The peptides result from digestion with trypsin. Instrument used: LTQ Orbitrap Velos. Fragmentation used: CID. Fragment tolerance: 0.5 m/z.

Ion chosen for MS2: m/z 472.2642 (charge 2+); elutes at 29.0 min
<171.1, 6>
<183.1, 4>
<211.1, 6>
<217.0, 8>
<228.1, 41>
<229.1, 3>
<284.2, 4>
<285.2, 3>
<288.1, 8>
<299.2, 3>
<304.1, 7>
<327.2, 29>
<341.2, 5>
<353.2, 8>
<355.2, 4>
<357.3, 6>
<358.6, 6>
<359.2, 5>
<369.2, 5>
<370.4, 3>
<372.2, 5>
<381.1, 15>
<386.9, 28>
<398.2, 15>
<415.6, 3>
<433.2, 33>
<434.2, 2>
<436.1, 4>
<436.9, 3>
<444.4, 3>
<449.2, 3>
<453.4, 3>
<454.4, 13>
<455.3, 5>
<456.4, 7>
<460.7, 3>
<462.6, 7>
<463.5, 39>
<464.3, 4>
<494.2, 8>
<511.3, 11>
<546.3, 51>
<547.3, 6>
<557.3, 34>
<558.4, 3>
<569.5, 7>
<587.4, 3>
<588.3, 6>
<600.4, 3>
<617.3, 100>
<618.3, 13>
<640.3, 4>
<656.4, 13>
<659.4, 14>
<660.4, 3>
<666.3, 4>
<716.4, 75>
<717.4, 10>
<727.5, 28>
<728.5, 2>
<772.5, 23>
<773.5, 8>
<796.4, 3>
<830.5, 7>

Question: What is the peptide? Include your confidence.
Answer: LNVALEER (99%)

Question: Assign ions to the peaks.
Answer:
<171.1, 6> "?"
<183.1, 4> "?"
<211.1, 6> "b2-NH3"
<217.0, 8> "?"
<228.1, 41> "b2"
<229.1, 3> "?"
<284.2, 4> "?"
<285.2, 3> "?"
<288.1, 8> "?"
<299.2, 3> "a3"
<304.1, 7> "y2"
<327.2, 29> "b3"
<341.2, 5> "?"
<353.2, 8> "?"
<355.2, 4> "?"
<357.3, 6> "?"
<358.6, 6> "?"
<359.2, 5> "?"
<369.2, 5> "?"
<370.4, 3> "?"
<372.2, 5> "?"
<381.1, 15> "b4-NH3"
<386.9, 28> "?"
<398.2, 15> "b4"
<415.6, 3> "?"
<433.2, 33> "y3"
<434.2, 2> "y3 isotope"
<436.1, 4> "?"
<436.9, 3> "?"
<444.4, 3> "?"
<449.2, 3> "?"
<453.4, 3> "?"
<454.4, 13> "?"
<455.3, 5> "?"
<456.4, 7> "?"
<460.7, 3> "?"
<462.6, 7> "?"
<463.5, 39> "parent-H2O++"
<464.3, 4> "?"
<494.2, 8> "b5-NH3"
<511.3, 11> "b5"
<546.3, 51> "y4"
<547.3, 6> "y4 isotope"
<557.3, 34> "?"
<558.4, 3> "?"
<569.5, 7> "?"
<587.4, 3> "?"
<588.3, 6> "?"
<600.4, 3> "y5-NH3"
<617.3, 100> "y5"
<618.3, 13> "y5 isotope"
<640.3, 4> "b6"
<656.4, 13> "?"
<659.4, 14> "?"
<660.4, 3> "?"
<666.3, 4> "?"
<716.4, 75> "y6"
<717.4, 10> "y6 isotope"
<727.5, 28> "?"
<728.5, 2> "?"
<772.5, 23> "?"
<773.5, 8> "?"
<796.4, 3> "?"
<830.5, 7> "y7"

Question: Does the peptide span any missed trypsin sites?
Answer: No site was missed.